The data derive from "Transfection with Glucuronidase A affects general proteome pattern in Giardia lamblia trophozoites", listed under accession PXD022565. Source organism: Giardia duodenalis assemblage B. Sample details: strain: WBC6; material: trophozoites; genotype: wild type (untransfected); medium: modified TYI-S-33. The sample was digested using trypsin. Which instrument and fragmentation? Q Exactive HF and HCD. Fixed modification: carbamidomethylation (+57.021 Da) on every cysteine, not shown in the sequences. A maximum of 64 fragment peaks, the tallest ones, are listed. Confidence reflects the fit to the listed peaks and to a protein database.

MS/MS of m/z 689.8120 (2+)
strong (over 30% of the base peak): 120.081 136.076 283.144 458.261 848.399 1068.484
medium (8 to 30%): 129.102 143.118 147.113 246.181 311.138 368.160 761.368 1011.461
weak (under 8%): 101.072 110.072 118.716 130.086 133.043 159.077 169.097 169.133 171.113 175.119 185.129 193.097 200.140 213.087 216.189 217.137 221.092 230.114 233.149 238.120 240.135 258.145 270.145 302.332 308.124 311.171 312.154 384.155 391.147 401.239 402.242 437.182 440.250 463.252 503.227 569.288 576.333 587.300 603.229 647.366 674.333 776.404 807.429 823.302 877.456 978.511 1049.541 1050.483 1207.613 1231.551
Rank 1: FYGYSSSEPDVK, probability 0.99
Mods: none
Molecular formula: C63H87N13O22
Precursor mass error: +0.4 ppm
Bonds covered: 10 of 11
Organism: Giardia duodenalis
Neutral mass: 1377.609 Da
Order taken from the database: P9-D10
Explained peaks: a2 283.14; Imm-Y 136.08; Imm-F 120.08; y4 458.26; y10 1068.48; y8 848.40; b3 368.16; b2 311.14; y2 246.18; y7 761.37; y1 147.11; y1-H2O 129.10; y9 1011.46; internal YG 221.09; internal YG-CO 193.10; internal PDV 312.15; y6 674.33; internal PD 213.09; y1-NH3 130.09; y11 1231.55; y5 587.30; y10-H2O 1050.48; y5-H2O 569.29; internal GYS 308.12; internal YGY 384.16; internal SSSE 391.15; y4-H2O 440.25